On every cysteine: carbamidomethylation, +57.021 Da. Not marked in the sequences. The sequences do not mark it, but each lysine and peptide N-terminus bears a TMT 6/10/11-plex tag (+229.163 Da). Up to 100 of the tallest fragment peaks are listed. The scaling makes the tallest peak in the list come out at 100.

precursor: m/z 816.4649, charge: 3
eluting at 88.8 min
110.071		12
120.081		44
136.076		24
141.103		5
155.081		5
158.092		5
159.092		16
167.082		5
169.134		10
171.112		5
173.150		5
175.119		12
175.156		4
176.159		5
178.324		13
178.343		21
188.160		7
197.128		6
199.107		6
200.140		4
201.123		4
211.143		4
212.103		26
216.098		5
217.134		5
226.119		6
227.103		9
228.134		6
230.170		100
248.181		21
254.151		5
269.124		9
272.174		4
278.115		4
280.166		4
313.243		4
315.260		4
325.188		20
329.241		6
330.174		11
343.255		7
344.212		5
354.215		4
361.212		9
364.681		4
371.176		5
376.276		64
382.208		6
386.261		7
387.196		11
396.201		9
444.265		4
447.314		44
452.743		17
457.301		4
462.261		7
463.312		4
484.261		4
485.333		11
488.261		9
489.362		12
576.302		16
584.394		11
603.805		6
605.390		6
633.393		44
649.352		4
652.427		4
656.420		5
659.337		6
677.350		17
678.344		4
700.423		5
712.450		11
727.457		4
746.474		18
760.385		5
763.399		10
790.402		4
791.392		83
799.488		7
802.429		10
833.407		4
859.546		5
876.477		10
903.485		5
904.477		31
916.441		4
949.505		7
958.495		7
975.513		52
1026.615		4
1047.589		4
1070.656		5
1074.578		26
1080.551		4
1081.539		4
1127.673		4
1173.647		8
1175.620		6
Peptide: MTNTNLAVVFGPNLLWAK, probability 99%
Modified residues: only the fixed ones
Calculated mass: 2446.3812 Da
Precursor mass error: -3.4 ppm
Intensity explained: 60%
Organism: Homo sapiens
Order not fixed by the main ion series: P12-L14
Assigned peaks: y1 at 376.276; y2 at 447.314; y3 at 633.393; y4 at 746.474; y7 at 1070.656; y8 at 1127.673; b1 at 361.212; b2 at 462.261; b3 at 576.302; b4 at 677.350; b5 at 791.392; b6 at 904.477; b7 at 975.513; b8 at 1074.578; b9 at 1173.647; b4-H2O at 659.337; b7-NH3 at 958.495; a4 at 649.352; a5 at 763.399; a6 at 876.477; GP internal at 155.081; AV internal at 171.112; NL-CO internal at 200.140; PN internal at 212.103; TN internal at 216.098; NL internal at 228.134; GPN internal at 269.124; PNL internal at 325.188; GPNL internal at 382.208; immonium F at 120.081; immonium W at 159.092; whole tag at 230.170
Further peaks fit a co-eluting peptide: VGVVQFSNDVFPEFYLK, charge 3, m/z 816.12; its peaks: b2 at 386.261; b3 at 485.333; y2 at 489.362; b4 at 584.394; y3 at 652.427; y4 at 799.488; b9 at 1175.620

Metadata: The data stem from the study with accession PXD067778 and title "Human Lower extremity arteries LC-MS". Sampled organism(s): Homo sapiens. Conditions of this sample: material: lower extremity artery. Proteins were subjected to digestion with trypsin. Tandem mass spectra were obtained on TripleTOF 5600 by means of HCD fragmentation.